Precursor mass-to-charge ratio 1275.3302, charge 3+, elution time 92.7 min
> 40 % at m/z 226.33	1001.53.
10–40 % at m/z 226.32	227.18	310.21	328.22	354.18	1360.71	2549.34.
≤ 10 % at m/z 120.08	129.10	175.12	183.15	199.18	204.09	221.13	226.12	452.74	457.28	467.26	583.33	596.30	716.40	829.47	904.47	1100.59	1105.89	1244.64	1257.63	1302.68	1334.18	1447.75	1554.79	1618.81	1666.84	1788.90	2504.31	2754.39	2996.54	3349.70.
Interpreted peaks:
  175.12 y1 +R
  583.33 y5
  904.47 y8 +PSH
  452.74 y8++
  1001.53 y9 +P
  1100.59 y10 +V
  1360.71 y12 +PY
  1447.75 y13 +S
  1618.81 y15 +GN
  1788.90 y17 +LG
  2504.31 y24
  1334.18 y25++ +Y
  2754.39 y26 +S
  2996.54 y28 +LE
  3349.70 y31 +PQQ
  227.18 b2 +IL
  328.22 b3 +T
  1666.84 y31-NH3++
  310.21 b3-H2O
  457.28 b4-H2O
  1302.68 b11-H2O
  199.18 a2
  226.12 int(PQ)
  354.18 int(PQQ)
  467.26 int(PQQL)
  596.30 int(PQQLE)
  120.08 Imm-F
Potential peptides:
* ILTFPQQLESYPGSTLFLLGGNSPYVPPSHHSAIR 0.90
Mods: none
Chemical formula: C177H267N45O50
Monoisotopic mass: 3822.9733 Da
Mass error: -1.2 ppm
Bonds covered: 16 of 34
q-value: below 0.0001
Measured neutral mass: 3822.969 Da

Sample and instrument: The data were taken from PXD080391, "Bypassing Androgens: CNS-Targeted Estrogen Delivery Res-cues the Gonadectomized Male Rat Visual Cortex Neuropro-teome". The sample analysed here came from Rattus norvegicus. Sample details: strain: Brown Norway; material: visual cortex; treatment: orchiectomy. enzyme=trypsin. The mass spectrometer was Orbitrap Exploris 480.